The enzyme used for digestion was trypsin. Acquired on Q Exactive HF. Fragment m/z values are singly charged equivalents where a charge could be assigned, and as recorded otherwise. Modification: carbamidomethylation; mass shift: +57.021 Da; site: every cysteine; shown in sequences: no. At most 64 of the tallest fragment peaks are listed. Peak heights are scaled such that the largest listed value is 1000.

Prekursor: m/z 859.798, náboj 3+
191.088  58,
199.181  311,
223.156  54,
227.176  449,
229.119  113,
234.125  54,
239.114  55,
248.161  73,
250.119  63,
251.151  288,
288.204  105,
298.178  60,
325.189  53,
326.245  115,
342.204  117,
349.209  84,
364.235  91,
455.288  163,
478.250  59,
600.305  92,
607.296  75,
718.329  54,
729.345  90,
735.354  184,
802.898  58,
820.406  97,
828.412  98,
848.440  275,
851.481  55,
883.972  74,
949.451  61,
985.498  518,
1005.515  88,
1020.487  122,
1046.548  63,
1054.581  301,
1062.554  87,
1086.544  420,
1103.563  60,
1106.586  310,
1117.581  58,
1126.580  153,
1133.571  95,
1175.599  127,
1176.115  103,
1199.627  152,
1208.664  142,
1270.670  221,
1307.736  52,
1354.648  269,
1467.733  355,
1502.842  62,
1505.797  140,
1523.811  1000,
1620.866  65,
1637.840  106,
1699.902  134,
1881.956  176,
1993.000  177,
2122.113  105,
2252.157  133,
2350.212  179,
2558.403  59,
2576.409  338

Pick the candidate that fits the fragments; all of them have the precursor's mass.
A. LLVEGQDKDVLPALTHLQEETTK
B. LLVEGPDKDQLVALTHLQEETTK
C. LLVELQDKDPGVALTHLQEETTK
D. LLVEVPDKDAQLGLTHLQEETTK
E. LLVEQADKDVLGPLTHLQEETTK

Selected: C, LLVELQDKDPGVALTHLQEETTK. Matched b and y ions: 18 for A, 19 for B, 23 for C, 17 for D and 16 for E.

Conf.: high, 99%
What each peak is:
m/z 248.161: y2 +TK
m/z 349.209: y3 +T
m/z 478.250: y4 +E
m/z 607.296: y5 +E
m/z 735.354: y6 +Q
m/z 848.440: y7 +L
m/z 985.498: y8 +H
m/z 1086.544: y9 +T
m/z 1199.627: y10 +L
m/z 1270.670: y11 +A
m/z 1523.811: y14 +PGV
m/z 883.972: y16(2+) +KD
m/z 1881.956: y17 +D
m/z 1005.515: y18(2+) +Q
m/z 2252.157: y20 +EL
m/z 1126.580: y20(2+)
m/z 1176.115: y21(2+) +V
m/z 227.176: b2 +LL
m/z 326.245: b3 +V
m/z 455.288: b4 +E
m/z 1054.581: b9
m/z 1208.664: b11 +PG
m/z 1307.736: b12 +V
m/z 718.329: y6-NH3
m/z 1505.797: y14-H2O
m/z 1993.000: y18-NH3
m/z 1117.581: y20-H2O(2+)
m/z 1106.586: b20-NH3(2+)
m/z 199.181: a2
m/z 223.156: int. HL-CO
m/z 229.119: int. VE
m/z 239.114: int. TH
m/z 251.151: int. HL
m/z 325.189: int. PGVA
m/z 342.204: int. LVE